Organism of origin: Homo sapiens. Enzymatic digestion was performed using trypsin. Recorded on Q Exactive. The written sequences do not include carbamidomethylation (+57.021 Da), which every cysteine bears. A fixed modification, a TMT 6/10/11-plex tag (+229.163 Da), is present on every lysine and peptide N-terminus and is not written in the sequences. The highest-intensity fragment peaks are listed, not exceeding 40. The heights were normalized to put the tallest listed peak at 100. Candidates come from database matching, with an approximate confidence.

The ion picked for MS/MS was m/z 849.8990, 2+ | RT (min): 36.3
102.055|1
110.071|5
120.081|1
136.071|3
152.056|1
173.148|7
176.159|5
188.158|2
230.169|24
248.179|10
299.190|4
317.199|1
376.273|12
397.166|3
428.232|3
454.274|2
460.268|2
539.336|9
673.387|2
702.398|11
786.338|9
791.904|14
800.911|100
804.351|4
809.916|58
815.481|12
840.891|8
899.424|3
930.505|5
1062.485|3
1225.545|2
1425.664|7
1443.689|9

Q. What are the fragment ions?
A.
  102.055 immonium E
  230.169 cleaved tag
  376.273 y1
  397.166 b1
  428.232 b2-H3PO4
  539.336 y2
  702.398 y3
  786.338 b5-H3PO4
  800.911 prec-H3PO4++
  815.481 y4
  840.891 prec-H2O++
  899.424 b6-H3PO4
  930.505 y5
  1062.485 b7-H3PO4
  1225.545 b8-H3PO4

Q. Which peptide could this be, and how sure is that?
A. S[Phospho]ENEDIYYK
Match probability: 90%
Other candidates: none close

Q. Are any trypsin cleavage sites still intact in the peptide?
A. None present.